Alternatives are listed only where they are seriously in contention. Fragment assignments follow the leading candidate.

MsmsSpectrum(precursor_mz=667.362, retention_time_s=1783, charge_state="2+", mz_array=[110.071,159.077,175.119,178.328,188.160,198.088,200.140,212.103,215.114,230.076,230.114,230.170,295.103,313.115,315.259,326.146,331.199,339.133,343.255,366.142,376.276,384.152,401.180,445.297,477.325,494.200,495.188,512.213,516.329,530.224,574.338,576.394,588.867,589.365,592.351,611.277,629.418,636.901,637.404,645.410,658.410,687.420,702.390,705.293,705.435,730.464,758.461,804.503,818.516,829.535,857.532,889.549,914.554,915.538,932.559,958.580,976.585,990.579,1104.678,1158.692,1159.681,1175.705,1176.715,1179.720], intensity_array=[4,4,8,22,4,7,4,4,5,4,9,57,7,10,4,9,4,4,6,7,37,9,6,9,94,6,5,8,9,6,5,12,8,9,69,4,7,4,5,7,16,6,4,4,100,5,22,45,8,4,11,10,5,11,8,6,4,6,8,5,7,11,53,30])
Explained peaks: 705.44: y(4), 477.33: y(2), 592.35: y(3), 230.17: cleaved tag, 804.50: y(5), 376.28: y(1), 915.54: y(6)-NH3, 384.15: b(5)-H2O, 230.11: int TQ, 932.56: y(6), 512.21: b(6)-H2O, 530.22: b(6), 687.42: y(4)-H2O, 914.55: y(6)-H2O, 574.34: y(3)-H2O, 611.28: b(7)-H2O, 159.08: a(2), 212.10: int TQ-H2O, 230.08: int DGG
Peptide call: ADGGTQVIDTK(tmt) - 99%
Mods: a TMT 6/10/11-plex tag on K11; Chemical formula: C53[13C]4H97N14[15N]O21; Cleavages seen: 6 of 10; Protein: Dihydrolipoyl dehydrogenase, mitochondrial (DLD, P09622); Location: 167-177; Species: Homo sapiens; Order taken from the database: A1-T5

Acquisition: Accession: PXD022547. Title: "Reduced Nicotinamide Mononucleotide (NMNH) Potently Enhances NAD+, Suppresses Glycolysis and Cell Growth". The specimen is from Homo sapiens. For digestion, trypsin was used. Peptides were fragmented with HCD and the spectra were recorded on Orbitrap Fusion Lumos.